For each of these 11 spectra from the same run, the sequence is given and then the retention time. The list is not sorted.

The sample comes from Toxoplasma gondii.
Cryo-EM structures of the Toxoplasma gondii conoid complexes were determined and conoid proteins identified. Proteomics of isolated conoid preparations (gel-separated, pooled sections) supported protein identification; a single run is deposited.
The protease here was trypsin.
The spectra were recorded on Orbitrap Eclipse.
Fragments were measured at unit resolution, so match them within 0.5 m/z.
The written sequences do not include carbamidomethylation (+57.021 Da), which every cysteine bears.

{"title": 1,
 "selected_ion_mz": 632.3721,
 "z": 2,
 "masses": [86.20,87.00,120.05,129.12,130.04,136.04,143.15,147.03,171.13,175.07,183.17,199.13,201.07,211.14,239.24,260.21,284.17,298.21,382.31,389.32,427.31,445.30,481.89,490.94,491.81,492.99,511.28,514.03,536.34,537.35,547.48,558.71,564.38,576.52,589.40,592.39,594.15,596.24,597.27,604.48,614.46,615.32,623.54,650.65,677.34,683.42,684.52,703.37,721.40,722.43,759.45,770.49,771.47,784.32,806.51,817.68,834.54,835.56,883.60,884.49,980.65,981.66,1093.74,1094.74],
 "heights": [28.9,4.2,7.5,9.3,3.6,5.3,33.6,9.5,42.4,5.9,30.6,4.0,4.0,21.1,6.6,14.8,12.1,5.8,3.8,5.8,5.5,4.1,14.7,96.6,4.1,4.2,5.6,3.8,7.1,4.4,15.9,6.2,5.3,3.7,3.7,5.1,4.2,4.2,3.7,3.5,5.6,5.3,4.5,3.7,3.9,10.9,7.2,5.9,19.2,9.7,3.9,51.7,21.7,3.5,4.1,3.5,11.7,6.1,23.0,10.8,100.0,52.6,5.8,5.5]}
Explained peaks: 147.03 -> y1, 260.21 -> y2, 389.32 -> y3, 536.34 -> y4, 683.42 -> y5, 770.49 -> y6, 883.60 -> y7, 980.65 -> y8, 490.94 -> y8(2+), 1093.74 -> y9, 547.48 -> y9(2+), 171.13 -> b2, 284.17 -> b3, 129.12 -> y1-H2O, 481.89 -> y8-H2O(2+), 143.15 -> a2, 623.54 -> precursor-H2O(2+), 86.20 -> imm. L/I, 120.05 -> imm. F, 771.47 -> y6+i, 884.49 -> y7+i, 981.66 -> y8+i
Best match: GILPLSFFEIK
Certainty: high
RT (min): 104.9

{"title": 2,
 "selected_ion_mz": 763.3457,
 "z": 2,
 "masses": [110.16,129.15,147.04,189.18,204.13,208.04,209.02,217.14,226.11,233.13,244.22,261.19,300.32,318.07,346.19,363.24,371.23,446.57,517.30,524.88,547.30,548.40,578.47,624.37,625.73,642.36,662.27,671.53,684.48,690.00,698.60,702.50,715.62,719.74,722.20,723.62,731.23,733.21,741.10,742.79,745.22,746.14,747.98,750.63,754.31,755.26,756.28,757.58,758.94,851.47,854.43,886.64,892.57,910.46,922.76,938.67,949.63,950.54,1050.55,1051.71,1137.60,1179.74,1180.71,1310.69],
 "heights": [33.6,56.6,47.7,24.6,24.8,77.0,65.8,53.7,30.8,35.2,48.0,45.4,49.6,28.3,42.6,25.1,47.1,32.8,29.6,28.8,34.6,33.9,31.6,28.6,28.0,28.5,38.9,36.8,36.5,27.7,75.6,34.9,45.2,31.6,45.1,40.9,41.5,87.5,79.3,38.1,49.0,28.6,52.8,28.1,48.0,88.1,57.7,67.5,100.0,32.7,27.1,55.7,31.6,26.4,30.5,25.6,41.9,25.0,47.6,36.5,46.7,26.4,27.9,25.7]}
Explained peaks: 147.04 -> y1, 363.24 -> y3, 547.30 -> y5, 662.27 -> y6, 733.21 -> y7, 949.63 -> y9, 1050.55 -> y10, 1137.60 -> y11, 217.14 -> b2, 318.07 -> b3, 129.15 -> y1-H2O, 371.23 -> b4-H2O, 189.18 -> a2, 754.31 -> precursor-H2O(2+), 950.54 -> y9+i, 1051.71 -> y10+i
Best match: SETASTSEADALDTK
Certainty: high
RT (min): 23.6

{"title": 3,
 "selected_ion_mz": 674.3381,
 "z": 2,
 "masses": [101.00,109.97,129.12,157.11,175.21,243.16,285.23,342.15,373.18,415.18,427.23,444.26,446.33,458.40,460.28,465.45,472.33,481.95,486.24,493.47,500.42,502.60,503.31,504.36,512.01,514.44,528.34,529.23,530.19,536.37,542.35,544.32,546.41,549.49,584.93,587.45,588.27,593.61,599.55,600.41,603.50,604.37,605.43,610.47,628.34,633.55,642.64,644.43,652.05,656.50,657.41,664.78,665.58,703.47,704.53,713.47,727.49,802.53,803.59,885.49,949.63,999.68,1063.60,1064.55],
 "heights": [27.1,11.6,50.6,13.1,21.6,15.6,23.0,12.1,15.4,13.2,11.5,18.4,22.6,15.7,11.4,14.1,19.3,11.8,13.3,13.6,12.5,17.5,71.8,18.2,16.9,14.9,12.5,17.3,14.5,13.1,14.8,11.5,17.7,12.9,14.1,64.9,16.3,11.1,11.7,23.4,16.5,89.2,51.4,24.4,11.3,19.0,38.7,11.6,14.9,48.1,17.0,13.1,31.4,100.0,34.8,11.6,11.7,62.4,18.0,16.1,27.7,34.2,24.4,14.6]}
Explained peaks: 175.21 -> y1, 446.33 -> y4, 503.31 -> y5, 604.37 -> y6, 703.47 -> y7, 802.53 -> y8, 949.63 -> y9, 1063.60 -> y10, 157.11 -> b2, 285.23 -> b3, 546.41 -> b5, 999.68 -> b10, 528.34 -> b5-H2O, 529.23 -> b5-NH3, 628.34 -> b6-NH3, 727.49 -> b7-NH3, 885.49 -> b9-NH3, 129.12 -> a2, 665.58 -> precursor-H2O(2+), 504.36 -> y5+i, 704.53 -> y7+i, 803.59 -> y8+i, 1064.55 -> y10+i
Best match: GVQNM(ox)VVTGPSSR
Certainty: high
RT (min): 19.4

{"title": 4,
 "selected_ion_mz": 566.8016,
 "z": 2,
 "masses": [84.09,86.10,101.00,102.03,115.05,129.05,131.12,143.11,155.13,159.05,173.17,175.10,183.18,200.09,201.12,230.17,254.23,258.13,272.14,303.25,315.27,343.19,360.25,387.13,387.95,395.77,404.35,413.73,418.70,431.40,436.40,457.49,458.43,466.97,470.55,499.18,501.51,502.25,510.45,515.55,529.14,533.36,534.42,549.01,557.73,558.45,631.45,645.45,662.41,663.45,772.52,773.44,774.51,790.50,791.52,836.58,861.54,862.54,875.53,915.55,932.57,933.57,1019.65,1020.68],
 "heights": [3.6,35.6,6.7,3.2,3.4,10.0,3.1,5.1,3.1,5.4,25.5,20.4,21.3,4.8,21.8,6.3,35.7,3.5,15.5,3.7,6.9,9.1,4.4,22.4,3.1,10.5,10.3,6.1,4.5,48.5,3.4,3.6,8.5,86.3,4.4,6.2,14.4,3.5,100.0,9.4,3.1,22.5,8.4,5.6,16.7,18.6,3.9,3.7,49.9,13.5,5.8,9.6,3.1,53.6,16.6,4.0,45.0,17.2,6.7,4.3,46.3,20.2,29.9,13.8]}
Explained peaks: 175.10 -> y1, 303.25 -> y2, 404.35 -> y3, 533.36 -> y4, 662.41 -> y5, 790.50 -> y6, 395.77 -> y6(2+), 861.54 -> y7, 431.40 -> y7(2+), 932.57 -> y8, 466.97 -> y8(2+), 1019.65 -> y9, 510.45 -> y9(2+), 201.12 -> b2, 272.14 -> b3, 343.19 -> b4, 645.45 -> y5-NH3, 772.52 -> y6-H2O, 773.44 -> y6-NH3, 915.55 -> y8-NH3, 501.51 -> y9-H2O(2+), 183.18 -> b2-H2O, 254.23 -> b3-H2O, 173.17 -> a2, 315.27 -> a4, 557.73 -> precursor-H2O(2+), 534.42 -> y4+i, 663.45 -> y5+i, 774.51 -> y6-NH3+i, 791.52 -> y6+i, 862.54 -> y7+i, 933.57 -> y8+i, 1020.68 -> y9+i
Best match: LSAAQEETKR
Certainty: high
RT (min): 12.2

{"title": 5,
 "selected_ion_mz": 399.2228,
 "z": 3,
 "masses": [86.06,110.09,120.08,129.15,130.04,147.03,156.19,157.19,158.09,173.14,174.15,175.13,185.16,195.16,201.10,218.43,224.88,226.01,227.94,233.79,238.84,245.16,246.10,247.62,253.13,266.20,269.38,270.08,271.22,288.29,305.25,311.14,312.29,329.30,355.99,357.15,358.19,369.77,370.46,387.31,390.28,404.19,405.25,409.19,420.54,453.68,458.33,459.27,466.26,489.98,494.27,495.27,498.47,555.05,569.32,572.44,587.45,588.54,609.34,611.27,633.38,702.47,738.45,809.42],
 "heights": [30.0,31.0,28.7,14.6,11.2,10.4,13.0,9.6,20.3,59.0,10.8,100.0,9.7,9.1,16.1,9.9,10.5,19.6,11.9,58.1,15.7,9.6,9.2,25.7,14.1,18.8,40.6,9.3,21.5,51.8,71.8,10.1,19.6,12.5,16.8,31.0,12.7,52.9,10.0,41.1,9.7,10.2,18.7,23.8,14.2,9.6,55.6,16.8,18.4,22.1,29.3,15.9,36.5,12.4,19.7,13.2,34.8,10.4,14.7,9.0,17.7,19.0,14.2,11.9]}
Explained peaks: 175.13 -> y1, 288.29 -> y2, 387.31 -> y3, 458.33 -> y4, 587.45 -> y5, 702.47 -> y6, 420.54 -> y7(2+), 498.47 -> y8(2+), 555.05 -> y9(2+), 201.10 -> b2, 357.15 -> b3, 494.27 -> b4, 609.34 -> b5, 305.25 -> b5(2+), 738.45 -> b6, 369.77 -> b6(2+), 809.42 -> b7, 405.25 -> b7(2+), 158.09 -> y1-NH3, 173.14 -> a2, 329.30 -> a3, 86.06 -> imm. L/I, 110.09 -> imm. H, 459.27 -> y4+i, 588.54 -> y5+i
Best match: SLRHDEAVLR
Certainty: high
RT (min): 15.6

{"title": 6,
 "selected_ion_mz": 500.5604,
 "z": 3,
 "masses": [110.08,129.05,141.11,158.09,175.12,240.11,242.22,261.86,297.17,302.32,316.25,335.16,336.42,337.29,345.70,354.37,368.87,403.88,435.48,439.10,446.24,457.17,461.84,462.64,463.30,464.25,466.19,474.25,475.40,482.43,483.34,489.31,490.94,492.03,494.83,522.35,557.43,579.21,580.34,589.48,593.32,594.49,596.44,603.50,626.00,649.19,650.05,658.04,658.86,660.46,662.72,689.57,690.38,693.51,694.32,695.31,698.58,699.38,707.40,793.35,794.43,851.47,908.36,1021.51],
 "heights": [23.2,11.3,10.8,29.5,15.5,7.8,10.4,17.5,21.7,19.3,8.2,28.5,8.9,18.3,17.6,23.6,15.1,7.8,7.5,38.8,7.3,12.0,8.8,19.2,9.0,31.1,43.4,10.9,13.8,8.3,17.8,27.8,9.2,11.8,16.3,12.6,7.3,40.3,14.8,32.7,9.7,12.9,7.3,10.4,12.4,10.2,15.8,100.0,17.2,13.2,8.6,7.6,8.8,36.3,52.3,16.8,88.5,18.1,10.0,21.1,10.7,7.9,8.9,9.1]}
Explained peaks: 175.12 -> y1, 335.16 -> y2, 464.25 -> y3, 579.21 -> y4, 694.32 -> y5, 793.35 -> y6, 908.36 -> y7, 1021.51 -> y8, 589.48 -> y9(2+), 658.04 -> y10(2+), 439.10 -> y10(3+), 693.51 -> y11(2+), 240.11 -> b4(2+), 707.40 -> b6, 354.37 -> b6(2+), 403.88 -> b7(2+), 158.09 -> a2 or y1-NH3, 494.83 -> precursor-H2O(3+), 110.08 -> imm. H, 580.34 -> y4+i, 695.31 -> y5+i, 794.43 -> y6+i
Best match: NAHRLDVDDECR
Certainty: high
RT (min): 14.4

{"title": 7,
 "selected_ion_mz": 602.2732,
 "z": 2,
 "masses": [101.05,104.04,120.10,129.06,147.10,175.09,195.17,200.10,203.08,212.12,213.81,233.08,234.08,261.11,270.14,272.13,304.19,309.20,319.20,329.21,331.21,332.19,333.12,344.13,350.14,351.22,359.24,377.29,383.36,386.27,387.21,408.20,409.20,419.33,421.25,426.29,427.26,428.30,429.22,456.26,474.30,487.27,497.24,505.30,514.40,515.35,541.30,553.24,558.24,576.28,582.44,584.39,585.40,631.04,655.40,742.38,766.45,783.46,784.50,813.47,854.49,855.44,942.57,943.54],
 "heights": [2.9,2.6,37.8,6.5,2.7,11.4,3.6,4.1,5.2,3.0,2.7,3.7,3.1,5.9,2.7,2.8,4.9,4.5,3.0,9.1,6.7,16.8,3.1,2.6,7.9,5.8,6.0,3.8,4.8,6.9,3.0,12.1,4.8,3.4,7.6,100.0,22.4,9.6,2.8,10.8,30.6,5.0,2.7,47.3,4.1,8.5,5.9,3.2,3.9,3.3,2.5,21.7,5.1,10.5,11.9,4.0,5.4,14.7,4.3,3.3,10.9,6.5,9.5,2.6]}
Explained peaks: 329.21 -> y3, 426.29 -> y4, 541.30 -> y5, 655.40 -> y6, 783.46 -> y7, 854.49 -> y8, 203.08 -> b2, 350.14 -> b3, 421.25 -> b4, 408.20 -> y4-H2O, 766.45 -> y7-NH3, 332.19 -> b3-H2O, 175.09 -> a2 or y1, 120.10 -> imm. F, 427.26 -> y4+i, 784.50 -> y7+i, 855.44 -> y8+i
Best match: DSFAQNDPPGR
Certainty: high
RT (min): 18.8

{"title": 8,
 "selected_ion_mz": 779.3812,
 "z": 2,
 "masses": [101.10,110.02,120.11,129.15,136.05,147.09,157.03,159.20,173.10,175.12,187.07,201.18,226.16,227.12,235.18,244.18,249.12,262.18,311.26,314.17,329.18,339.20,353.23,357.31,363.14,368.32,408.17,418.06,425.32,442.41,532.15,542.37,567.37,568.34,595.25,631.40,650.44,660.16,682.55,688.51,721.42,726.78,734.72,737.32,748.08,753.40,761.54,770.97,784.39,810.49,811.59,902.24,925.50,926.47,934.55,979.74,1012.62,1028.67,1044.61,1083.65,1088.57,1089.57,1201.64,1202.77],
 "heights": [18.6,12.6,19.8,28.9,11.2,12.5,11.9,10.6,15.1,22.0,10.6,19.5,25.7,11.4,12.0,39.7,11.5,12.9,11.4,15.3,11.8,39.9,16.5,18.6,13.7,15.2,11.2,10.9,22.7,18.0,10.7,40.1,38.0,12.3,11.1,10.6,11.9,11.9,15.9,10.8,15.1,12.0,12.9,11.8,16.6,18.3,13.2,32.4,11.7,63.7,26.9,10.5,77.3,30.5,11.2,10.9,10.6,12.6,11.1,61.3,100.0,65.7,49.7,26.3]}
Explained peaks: 175.12 -> y1, 262.18 -> y2, 425.32 -> y3, 567.37 -> y5, 753.40 -> y7, 810.49 -> y8, 925.50 -> y9, 1088.57 -> y10, 1201.64 -> y11, 244.18 -> b3, 357.31 -> b4, 226.16 -> b3-H2O, 339.20 -> b4-H2O, 1044.61 -> b11-H2O, 129.15 -> a2, 442.41 -> a5, 136.05 -> imm. Y, 568.34 -> y5+i, 811.59 -> y8+i, 926.47 -> y9+i, 1089.57 -> y10+i, 1202.77 -> y11+i
Best match: GVSLLYDGADAAYSR
Certainty: high
RT (min): 63.9

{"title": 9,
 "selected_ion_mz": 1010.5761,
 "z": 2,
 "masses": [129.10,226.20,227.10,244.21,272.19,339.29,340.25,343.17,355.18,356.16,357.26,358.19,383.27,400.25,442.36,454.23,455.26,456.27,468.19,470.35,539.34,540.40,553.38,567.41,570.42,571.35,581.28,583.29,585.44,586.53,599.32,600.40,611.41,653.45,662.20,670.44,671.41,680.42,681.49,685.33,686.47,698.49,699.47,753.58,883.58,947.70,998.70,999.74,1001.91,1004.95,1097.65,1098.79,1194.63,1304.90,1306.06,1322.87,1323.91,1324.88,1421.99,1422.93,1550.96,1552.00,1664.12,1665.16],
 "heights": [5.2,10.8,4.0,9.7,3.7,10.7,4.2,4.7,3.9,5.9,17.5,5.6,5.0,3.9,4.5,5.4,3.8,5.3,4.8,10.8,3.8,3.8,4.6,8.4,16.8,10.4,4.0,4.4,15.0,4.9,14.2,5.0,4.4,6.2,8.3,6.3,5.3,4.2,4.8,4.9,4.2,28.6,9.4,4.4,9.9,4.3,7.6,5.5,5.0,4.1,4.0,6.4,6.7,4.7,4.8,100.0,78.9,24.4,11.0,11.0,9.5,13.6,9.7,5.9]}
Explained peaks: 400.25 -> y3, 570.42 -> y5, 685.33 -> y6, 883.58 -> y8, 998.70 -> y9, 1097.65 -> y10, 1322.87 -> y12, 662.20 -> y12(2+), 1421.99 -> y13, 1550.96 -> y14, 1664.12 -> y15, 357.26 -> b3, 470.35 -> b4, 599.32 -> b5, 698.49 -> b6, 129.10 -> y1-H2O, 383.27 -> y3-NH3, 553.38 -> y5-NH3, 1304.90 -> y12-H2O, 339.29 -> b3-H2O, 581.28 -> b5-H2O, 680.42 -> b6-H2O, 681.49 -> b6-NH3, 442.36 -> a4, 670.44 -> a6, 1422.93 -> a13, 226.20 -> b2-H2O or y2-H2O, 244.21 -> b2 or y2, 358.19 -> b3+i, 600.40 -> b5+i, 699.47 -> b6+i, 999.74 -> y9+i, 1306.06 -> y12-H2O+i, 1323.91 -> y12+i, 1665.16 -> y15+i
Best match: DKIIEVPQVDVVDAVRPK
Certainty: high
RT (min): 71.6

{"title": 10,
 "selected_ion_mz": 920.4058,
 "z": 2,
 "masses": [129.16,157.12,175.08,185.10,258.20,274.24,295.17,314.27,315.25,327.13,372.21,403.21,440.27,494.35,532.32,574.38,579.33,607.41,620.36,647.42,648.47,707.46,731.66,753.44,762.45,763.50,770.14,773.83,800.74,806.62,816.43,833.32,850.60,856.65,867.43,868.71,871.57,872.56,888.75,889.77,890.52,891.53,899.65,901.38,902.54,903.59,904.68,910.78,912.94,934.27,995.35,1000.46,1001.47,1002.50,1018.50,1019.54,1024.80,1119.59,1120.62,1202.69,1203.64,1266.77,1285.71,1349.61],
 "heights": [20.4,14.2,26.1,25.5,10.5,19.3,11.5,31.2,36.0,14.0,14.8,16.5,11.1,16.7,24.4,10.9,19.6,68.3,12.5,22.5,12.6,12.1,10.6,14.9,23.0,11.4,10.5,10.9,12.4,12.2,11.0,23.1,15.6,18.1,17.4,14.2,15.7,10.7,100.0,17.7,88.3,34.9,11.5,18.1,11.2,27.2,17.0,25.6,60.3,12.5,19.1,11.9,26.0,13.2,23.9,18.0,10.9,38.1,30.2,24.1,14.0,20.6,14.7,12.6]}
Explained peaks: 175.08 -> y1, 274.24 -> y2, 403.21 -> y3, 532.32 -> y4, 647.42 -> y5, 762.45 -> y6, 833.32 -> y7, 890.52 -> y8, 1018.50 -> y9, 1119.59 -> y10, 1266.77 -> y11, 707.46 -> y12(2+), 185.10 -> b2, 314.27 -> b3, 574.38 -> b5, 816.43 -> y7-NH3, 1000.46 -> y9-H2O, 1001.47 -> y9-NH3, 157.12 -> a2 or y1-H2O, 648.47 -> y5+i, 763.50 -> y6+i, 891.53 -> y8+i, 1002.50 -> y9-NH3+i, 1019.54 -> y9+i, 1120.62 -> y10+i
Best match: LAELM(ox)M(ox)TQGADDEEVR
Certainty: high
RT (min): 38.3

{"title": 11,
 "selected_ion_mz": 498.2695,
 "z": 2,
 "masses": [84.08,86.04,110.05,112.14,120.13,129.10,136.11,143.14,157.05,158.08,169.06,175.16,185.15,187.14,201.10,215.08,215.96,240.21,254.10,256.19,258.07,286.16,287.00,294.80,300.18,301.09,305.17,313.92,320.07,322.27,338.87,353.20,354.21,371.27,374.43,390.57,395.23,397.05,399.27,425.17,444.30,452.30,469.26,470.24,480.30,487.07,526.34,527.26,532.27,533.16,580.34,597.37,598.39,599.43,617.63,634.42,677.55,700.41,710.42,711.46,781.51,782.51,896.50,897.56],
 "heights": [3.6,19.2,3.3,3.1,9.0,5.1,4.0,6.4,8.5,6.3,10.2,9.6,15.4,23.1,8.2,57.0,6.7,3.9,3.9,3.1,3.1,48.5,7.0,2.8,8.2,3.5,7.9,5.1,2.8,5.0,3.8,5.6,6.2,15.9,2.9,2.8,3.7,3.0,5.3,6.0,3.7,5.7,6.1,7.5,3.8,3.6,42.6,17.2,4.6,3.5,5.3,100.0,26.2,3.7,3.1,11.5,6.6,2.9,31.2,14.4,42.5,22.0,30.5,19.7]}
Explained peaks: 175.16 -> y1, 322.27 -> y2, 469.26 -> y3, 526.34 -> y4, 597.37 -> y5, 710.42 -> y6, 781.51 -> y7, 896.50 -> y8, 215.08 -> b2, 286.16 -> b3, 399.27 -> b4, 470.24 -> b5, 157.05 -> y1-H2O, 305.17 -> y2-NH3, 580.34 -> y5-NH3, 187.14 -> a2, 258.07 -> a3, 371.27 -> a4, 86.04 -> imm. L/I, 120.13 -> imm. F, 598.39 -> y5+i, 711.46 -> y6+i, 782.51 -> y7+i, 897.56 -> y8+i
Best match: VDALAGFFR
Certainty: high
RT (min): 74.5